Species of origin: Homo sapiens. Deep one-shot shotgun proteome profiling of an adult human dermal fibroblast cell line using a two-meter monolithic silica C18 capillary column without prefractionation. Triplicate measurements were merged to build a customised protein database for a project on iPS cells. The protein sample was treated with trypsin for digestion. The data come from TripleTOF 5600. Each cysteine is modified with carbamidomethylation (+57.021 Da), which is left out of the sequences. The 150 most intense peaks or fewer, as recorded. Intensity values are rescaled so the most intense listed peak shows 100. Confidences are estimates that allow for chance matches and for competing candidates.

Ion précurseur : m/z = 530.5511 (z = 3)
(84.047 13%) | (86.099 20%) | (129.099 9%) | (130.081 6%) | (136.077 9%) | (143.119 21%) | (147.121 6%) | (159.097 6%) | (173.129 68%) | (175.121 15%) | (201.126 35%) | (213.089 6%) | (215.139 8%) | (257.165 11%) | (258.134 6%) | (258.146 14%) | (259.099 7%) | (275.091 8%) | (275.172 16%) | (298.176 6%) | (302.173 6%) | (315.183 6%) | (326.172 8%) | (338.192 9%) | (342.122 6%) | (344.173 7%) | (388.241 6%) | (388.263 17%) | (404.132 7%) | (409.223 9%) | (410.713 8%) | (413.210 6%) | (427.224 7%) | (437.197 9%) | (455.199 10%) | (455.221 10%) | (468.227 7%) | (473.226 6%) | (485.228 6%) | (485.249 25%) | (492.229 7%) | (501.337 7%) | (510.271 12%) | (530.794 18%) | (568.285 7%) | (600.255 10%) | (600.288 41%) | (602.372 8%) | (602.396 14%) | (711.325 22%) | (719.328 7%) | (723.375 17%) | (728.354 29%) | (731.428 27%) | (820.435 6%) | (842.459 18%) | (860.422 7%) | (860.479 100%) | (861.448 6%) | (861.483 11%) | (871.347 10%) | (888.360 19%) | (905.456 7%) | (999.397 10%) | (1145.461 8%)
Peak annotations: 86.099 = immonium L/I | 136.077 = immonium Y | 143.119 = a2 | 175.121 = y1 | 257.165 = a3 | 468.227 = y3-NH3 | 485.249 = y3 | 600.288 = y4 | 871.347 = y6-NH3 | 888.360 = y6 | 999.397 = y7-NH3 | 1145.461 = y8
Possible identities:
1) GLNCEQCQDFYR (prob. 0.90)
Mods: only the fixed ones
Calculated monoisotopic mass: 1588.6399 Da
Intensity explained: 22%
Bonds covered: 5 of 11
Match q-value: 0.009
Source protein: Laminin subunit beta-2 (LAMB2, P55268)
Protein's organism: Homo sapiens
Neutral mass: 1588.631 Da